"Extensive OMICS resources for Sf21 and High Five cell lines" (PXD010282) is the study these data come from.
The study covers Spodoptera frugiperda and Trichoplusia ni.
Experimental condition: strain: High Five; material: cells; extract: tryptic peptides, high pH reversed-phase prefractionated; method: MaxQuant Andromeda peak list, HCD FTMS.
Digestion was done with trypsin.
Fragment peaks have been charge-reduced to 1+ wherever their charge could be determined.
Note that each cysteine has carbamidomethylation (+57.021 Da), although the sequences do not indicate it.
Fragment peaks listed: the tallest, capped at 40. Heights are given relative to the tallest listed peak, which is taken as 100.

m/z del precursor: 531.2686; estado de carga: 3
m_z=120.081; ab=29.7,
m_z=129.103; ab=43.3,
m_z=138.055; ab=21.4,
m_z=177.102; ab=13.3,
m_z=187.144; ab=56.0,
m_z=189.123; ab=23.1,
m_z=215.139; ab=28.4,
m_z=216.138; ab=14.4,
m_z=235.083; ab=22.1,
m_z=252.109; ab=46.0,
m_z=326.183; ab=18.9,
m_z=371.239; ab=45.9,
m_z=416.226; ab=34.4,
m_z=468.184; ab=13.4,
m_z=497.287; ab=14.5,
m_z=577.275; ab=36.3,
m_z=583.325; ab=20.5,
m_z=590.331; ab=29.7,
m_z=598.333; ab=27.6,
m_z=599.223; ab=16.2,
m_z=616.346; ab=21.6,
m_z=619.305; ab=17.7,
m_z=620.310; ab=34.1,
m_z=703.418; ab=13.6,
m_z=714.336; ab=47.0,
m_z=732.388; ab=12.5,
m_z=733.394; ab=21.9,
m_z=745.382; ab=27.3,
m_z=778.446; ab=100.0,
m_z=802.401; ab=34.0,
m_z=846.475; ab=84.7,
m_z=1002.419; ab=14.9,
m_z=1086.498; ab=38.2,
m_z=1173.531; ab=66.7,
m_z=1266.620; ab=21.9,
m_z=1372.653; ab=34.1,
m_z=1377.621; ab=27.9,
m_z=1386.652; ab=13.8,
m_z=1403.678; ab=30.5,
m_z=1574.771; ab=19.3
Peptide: NHSEMSKPELLHIG
P(correct): 0.99
Other candidates: none
Formula: C68H110N20O22S; Error: +1.0 ppm; Intensity explained: 32%; Backbone bonds with an ion: 7 of 13; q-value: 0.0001; Residues whose order the peaks leave open: N1-H2, S3-E4, S6-K7, P8-L10, I13-G14
Ions assigned:
* 189.123 = y2
* 326.183 = y3
* 778.446 = y7
* 497.287 = y9^2
* 252.109 = b2
* 468.184 = b4
* 599.223 = b5
* 577.275 = b10^2
* 1266.620 = b11
* 1403.678 = b12
* 235.083 = b2-NH3
* 1386.652 = b12-NH3
* 590.331 = int(PELLH)
* 703.418 = int(PELLHI)